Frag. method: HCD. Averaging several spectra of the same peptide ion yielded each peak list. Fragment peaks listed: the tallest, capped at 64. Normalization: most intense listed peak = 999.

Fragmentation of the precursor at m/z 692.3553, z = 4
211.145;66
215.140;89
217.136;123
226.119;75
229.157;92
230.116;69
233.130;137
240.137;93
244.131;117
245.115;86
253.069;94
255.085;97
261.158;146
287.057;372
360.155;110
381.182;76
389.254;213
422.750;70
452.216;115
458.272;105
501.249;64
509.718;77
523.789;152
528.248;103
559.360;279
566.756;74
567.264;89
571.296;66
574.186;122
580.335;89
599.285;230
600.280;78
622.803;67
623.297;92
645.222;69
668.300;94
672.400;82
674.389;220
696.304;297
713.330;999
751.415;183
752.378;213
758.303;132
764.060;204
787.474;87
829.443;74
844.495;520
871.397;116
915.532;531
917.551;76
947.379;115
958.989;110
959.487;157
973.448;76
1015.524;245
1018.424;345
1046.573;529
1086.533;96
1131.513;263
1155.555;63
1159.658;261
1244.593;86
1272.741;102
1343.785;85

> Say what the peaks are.
713.330 = b7; 915.532 = y9; 1046.573 = y10; 844.495 = y8; 696.304 = b7-NH3; 559.360 = y5; 1159.658 = y11; 599.285 = b6; 674.389 = y6; 389.254 = y3; 523.789 = y10²⁺; 261.158 = y2; 217.136 = a2; 244.131 = y2-NH3; 452.216 = int(PDPAA); 360.155 = b3; 458.272 = y9²⁺; 528.248 = b5; 1272.741 = y12; 240.137 = int(PAA); 580.335 = y11²⁺; 787.474 = y7; 1343.785 = y13; 672.400 = y13²⁺; 600.280 = b6+i; 381.182 = int(PDPA); 422.750 = y8²⁺; 571.296 = a6

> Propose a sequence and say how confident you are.
FPDPAANP[Oxidation]YLCFAALLMAGLDGIKNK (prob. 0.99)